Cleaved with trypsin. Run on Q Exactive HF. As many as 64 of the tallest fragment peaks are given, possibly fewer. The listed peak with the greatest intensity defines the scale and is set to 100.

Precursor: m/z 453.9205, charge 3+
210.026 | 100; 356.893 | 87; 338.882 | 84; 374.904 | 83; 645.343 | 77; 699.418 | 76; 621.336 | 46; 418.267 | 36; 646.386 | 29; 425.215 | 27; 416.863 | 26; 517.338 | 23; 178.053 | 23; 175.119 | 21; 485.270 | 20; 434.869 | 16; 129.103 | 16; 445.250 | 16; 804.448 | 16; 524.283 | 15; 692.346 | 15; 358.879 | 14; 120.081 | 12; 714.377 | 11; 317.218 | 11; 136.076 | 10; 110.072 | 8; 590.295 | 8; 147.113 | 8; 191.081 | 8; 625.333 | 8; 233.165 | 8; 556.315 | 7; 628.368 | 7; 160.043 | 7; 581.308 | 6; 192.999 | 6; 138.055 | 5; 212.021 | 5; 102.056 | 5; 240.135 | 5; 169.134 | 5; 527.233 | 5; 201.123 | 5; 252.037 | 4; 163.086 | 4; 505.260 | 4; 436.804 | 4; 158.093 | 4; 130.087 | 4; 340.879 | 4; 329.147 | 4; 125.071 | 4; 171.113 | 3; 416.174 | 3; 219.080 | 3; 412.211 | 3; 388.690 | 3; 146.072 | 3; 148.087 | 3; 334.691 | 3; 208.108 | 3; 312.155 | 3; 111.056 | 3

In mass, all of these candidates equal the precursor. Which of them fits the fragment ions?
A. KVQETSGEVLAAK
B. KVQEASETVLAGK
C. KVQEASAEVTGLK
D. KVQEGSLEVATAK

Answer: C (KVQEASAEVTGLK).

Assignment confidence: confident, 99%
Peak annotations: {"y1+ +K": 147.113, "y3+ +GL": 317.218, "y4+ +T": 418.267, "y5+ +V": 517.338, "y6+ +E": 646.386, "y8+ +SA": 804.448, "b4+": 485.270, "b5+ +A": 556.315, "b7+ +SA": 714.377, "y1-H2O+": 129.103, "y1-NH3+": 130.087, "y4-NH3++": 201.123, "y6-H2O+": 628.368, "b6-H2O+": 625.333, "Imm-E": 102.056}